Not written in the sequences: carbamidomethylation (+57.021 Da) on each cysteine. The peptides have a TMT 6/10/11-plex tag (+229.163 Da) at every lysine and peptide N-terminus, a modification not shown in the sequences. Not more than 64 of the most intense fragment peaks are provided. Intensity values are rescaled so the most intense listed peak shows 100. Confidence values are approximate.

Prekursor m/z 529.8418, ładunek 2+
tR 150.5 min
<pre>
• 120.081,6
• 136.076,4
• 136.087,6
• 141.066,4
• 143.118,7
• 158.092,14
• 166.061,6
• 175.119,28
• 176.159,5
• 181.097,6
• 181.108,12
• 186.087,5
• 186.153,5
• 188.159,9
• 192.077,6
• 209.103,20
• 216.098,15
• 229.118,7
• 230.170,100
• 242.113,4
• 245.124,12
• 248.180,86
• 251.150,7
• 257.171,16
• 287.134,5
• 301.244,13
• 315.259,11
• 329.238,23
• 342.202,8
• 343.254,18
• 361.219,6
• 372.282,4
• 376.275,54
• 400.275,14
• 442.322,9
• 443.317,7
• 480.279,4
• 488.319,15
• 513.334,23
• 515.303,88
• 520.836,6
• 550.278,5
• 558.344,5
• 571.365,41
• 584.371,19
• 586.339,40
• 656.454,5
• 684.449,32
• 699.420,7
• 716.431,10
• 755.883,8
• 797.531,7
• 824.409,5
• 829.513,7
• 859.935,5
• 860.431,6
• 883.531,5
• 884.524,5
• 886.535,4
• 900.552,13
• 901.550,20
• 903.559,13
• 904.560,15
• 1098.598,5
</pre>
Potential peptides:
* IVELISR (80%)
* LVELLSR (15%)
Peaks accounted for (top candidate): 175.119 -> y1, 488.319 -> y4, 716.431 -> y6, 343.254 -> b1, 442.322 -> b2, 571.365 -> b3, 684.449 -> b4, 797.531 -> b5, 158.092 -> y1-NH3, 245.124 -> y2-NH3, 315.259 -> a1, 656.454 -> a4, 520.836 -> precursor-H2O(2+), 342.202 -> internal-VEL, 230.170 -> whole tag

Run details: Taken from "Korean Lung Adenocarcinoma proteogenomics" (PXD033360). The sample was taken from Homo sapiens. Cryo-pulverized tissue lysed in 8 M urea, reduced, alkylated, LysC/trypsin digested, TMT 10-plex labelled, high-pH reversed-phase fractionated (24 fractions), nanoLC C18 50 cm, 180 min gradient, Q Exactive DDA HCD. The peptides come from proteins digested with trypsin. Tandem mass spectra were obtained on Q Exactive by means of HCD fragmentation.